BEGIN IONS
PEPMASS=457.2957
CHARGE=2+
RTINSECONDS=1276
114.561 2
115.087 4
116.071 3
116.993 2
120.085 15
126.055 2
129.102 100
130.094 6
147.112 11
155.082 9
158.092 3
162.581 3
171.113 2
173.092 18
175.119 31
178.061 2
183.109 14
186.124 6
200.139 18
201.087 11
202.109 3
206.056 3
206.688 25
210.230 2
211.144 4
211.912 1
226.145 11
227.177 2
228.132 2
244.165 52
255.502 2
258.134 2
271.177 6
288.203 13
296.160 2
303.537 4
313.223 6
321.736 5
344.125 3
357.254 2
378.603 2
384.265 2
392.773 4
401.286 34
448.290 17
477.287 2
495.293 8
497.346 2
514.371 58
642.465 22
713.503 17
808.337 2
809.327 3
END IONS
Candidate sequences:
* EAAKIILR - 0.99
Chemical formula: C41H76N12O11; Calculated monoisotopic mass: 912.5757 Da; Precursor mass error: +1.3 ppm; Intensity explained: 47%; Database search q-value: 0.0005; Protein match: DNA-directed RNA polymerase subunit Rpo7 (rpo7, Q8U439); Residues: 24-31; Protein's organism: Pyrococcus furiosus; Measured neutral mass: 912.577 Da; Stretches of unproven order: none
Marked peaks: y(4) (514.371), y(3) (401.286), y(1) (175.119), y(5) (642.465), internal AK (200.139), a(2) (173.092), y(6) (713.503), prec-H2O++ (448.290), y(2) (288.203), b(2) (201.087), b(5)-H2O (495.293), y(2)-NH3 (271.177), y(5)-NH3++ (313.223), y(5)++ (321.736), y(7)++ (392.773), y(1)-NH3 (158.092), internal II (227.177), y(6)++ (357.254), y(4)-NH3 (497.346)

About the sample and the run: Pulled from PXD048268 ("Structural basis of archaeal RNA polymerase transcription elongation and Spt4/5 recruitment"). The specimen is from Pyrococcus furiosus. Recorded for this sample: material: His-tag affinity eluate from cell lysate; genotype: His-tagged rpoD (RNA polymerase subunit D); treatment: pulldown bait: His-tagged RNA polymerase; time: 12 hours growth; medium: half-strength SME with yeast extract, peptone, pyruvate; setting: 95 °C, anaerobic. Digestion enzyme: trypsin. Acquisition instrument: Q Exactive HF.